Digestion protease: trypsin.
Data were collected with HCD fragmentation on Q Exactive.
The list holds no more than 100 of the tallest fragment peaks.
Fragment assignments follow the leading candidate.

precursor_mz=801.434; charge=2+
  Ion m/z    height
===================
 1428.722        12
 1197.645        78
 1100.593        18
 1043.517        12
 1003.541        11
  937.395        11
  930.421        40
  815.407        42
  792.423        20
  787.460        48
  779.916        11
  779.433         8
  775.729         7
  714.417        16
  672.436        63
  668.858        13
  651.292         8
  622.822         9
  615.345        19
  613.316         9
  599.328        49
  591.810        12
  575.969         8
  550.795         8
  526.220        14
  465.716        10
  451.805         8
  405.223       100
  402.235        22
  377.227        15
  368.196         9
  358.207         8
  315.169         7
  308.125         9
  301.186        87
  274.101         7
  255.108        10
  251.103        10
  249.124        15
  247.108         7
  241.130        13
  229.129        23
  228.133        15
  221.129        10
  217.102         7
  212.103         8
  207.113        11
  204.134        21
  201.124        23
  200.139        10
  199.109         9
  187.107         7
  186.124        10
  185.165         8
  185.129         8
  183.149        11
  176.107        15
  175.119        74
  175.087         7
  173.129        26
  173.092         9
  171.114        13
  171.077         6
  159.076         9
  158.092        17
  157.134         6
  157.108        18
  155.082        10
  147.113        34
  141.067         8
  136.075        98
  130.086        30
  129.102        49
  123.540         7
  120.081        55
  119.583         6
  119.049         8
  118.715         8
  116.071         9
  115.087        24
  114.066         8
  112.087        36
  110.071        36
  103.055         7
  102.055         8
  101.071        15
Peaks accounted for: 405.22 b3; 1197.65 y11; 175.12 y1; 672.44 y6; 120.08 F immonium; 599.33 b5; 787.46 y7; 815.41 b7; 930.42 b8; 112.09 R-NH3 immonium; 173.13 int. LS-CO; 229.13 y2-NH3; 201.12 int. LS; 792.42 precursor-H2O(2+); 157.11 y1-H2O; 1100.59 y10; 158.09 y1-NH3; 249.12 b2; 377.23 a3; 668.86 y12-NH3(2+); 171.11 int. PT-CO; 1043.52 b9; 1003.54 y9; 465.72 b8(2+); 221.13 a2; 199.11 int. PT; 613.32 b11-H2O(2+); 185.13 int. IA; 550.80 y10(2+); 157.13 int. IA-CO
Candidate: FTRPPTDDILSIAR (confidence 99%)
Modified residues: none
Intensity explained: 50%
Bonds covered: 8 of 13
Observed mass: 1600.853 Da
Residues whose order the peaks leave open: F1-T2, T6-D7, L10-A13